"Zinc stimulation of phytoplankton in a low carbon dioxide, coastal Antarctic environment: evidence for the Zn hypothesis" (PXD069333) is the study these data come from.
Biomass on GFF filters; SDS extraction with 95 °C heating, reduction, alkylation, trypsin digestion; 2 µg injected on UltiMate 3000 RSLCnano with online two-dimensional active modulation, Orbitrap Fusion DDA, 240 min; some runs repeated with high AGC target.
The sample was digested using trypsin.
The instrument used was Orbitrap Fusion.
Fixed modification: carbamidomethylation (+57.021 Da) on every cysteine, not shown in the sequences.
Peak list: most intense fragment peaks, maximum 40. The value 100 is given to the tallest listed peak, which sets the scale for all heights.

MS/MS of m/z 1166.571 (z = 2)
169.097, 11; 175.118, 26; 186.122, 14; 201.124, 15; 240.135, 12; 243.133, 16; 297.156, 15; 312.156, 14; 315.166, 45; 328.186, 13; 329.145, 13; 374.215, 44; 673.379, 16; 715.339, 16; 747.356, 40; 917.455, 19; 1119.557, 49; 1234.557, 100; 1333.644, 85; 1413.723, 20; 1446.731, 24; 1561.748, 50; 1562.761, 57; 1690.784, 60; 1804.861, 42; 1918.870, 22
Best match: VTNVDLEDLVDTTDEWIAQR
Match probability: 99%
Close rivals: none
Chemical formula: C100H158N26O38; Share of listed intensity explained: 82%; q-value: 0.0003; Measured neutral mass: 2331.127 Da
Labelled peaks: y1 175.118, b2 201.124, internal LE 243.133, b3-H2O 297.156, b3 315.166, internal VDL 328.186, internal NVD 329.145, y3 374.215, y5 673.379, y12-NH3++ 715.339, y7 917.455, y9 1119.557, y10 1234.557, y11 1333.644, y12 1446.731, y13 1561.748, y13 isotope 1562.761, y14 1690.784, y16 1918.870